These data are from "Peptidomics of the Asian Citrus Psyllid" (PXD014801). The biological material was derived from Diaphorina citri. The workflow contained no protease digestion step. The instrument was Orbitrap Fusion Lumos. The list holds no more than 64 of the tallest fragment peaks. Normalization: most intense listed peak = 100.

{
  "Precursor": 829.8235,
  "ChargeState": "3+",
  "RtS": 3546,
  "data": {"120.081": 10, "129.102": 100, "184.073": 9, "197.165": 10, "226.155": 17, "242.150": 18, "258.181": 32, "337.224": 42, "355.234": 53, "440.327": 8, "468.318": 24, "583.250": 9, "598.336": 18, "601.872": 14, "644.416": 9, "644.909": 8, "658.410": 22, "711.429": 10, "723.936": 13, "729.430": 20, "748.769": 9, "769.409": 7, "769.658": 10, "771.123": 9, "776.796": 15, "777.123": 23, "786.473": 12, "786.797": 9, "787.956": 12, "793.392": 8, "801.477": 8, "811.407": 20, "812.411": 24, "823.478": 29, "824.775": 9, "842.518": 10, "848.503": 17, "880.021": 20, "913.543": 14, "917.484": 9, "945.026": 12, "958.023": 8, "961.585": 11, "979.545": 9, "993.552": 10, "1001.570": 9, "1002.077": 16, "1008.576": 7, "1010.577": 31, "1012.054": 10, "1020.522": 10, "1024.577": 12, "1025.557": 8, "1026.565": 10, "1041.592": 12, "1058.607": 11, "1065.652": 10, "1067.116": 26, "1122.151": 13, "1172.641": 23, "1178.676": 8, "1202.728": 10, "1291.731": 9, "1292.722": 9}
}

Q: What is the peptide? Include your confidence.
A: [Acetyl]-AKLLGLDKLAHLMQAIKQNGGIL
How sure: probable

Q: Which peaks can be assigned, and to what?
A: 242.150 b2+; 337.224 b3-H2O+; 355.234 b3+; 440.327 a4+; 468.318 b4+; 601.872 b11++; 658.410 b12++; 723.936 b13++; 729.430 y7+; 787.956 b14++; 823.478 b15++; 842.518 y8+; 880.021 b16++; 913.543 y9+; 1001.570 y19-H2O++; 1002.077 y19-NH3++; 1010.577 y19++; 1024.577 y10-NH3+; 1041.592 y10+; 1058.607 y20-NH3++; 1065.652 b10+; 1067.116 y20++; 1122.151 b21++; 1172.641 y11+; 1178.676 b22++; 1202.728 b11+

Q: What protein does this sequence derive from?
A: NADH dehydrogenase [ubiquinone] 1 alpha subcomplex subunit 12 (LOC103524313, A0A1S3DTE6), residues 2 to 24.